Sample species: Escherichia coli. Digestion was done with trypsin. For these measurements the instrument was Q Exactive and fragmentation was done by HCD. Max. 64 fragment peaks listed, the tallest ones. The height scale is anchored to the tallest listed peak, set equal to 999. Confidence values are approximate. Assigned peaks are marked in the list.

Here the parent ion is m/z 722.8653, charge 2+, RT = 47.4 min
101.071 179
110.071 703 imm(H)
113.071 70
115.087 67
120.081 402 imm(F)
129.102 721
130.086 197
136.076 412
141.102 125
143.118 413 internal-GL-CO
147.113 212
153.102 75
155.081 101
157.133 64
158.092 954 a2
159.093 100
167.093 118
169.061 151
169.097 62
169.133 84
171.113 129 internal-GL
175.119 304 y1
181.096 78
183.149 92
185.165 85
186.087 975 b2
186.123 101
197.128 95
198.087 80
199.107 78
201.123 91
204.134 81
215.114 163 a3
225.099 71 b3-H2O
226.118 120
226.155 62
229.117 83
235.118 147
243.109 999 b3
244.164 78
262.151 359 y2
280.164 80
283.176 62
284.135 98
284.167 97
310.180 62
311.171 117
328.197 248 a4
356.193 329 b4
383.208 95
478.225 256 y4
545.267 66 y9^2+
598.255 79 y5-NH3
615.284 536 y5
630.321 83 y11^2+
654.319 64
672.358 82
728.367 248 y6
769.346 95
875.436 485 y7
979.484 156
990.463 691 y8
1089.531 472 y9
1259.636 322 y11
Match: (+57.02)-GAGLVDFIHSESR
Chance of being right: 0.70